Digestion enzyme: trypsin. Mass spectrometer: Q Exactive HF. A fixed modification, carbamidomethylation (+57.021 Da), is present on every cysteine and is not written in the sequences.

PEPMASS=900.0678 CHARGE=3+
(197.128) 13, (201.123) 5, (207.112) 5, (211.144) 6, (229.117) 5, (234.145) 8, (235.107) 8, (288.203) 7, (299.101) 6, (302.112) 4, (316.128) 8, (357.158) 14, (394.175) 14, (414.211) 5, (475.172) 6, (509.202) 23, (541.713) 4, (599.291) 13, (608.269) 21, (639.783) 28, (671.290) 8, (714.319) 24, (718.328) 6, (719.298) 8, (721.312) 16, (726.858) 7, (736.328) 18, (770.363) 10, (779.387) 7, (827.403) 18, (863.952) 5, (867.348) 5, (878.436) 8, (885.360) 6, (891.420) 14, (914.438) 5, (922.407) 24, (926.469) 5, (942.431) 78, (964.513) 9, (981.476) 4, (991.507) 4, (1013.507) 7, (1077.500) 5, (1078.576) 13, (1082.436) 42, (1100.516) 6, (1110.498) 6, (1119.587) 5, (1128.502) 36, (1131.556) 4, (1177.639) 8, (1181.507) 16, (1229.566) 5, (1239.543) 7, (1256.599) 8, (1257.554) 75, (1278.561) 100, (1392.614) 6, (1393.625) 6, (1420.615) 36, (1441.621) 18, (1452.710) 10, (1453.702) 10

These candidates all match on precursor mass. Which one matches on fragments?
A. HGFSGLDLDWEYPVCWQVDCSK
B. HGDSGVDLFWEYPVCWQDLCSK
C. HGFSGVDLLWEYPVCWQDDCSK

Option A, HGFSGLDLDWEYPVCWQVDCSK.

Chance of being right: 90%
Fragment ions: 197.128 internal PV, 201.123 internal LD-28, 207.112 internal FS-28, 229.117 internal LD, 234.145 y2, 235.107 internal FS, 302.112 internal DW, 316.128 internal WE, 357.158 internal PVC, 394.175 y3, 414.211 internal WQV, 475.172 internal CWQ, 509.202 y4, 599.291 b6, 608.269 y5, 639.783 y10^2+, 714.319 b7, 719.298 y6-17, 721.312 y11^2+, 736.328 y6, 770.363 internal PVCWQV, 827.403 b8, 914.438 a9, 922.407 y7, 942.431 b9, 1082.436 y8, 1100.516 a10, 1110.498 b10-18, 1128.502 b10, 1181.507 y9, 1239.543 b11-18, 1257.554 b11, 1278.561 y10, 1392.614 a12, 1393.625 a12 M+1, 1420.615 b12, 1441.621 y11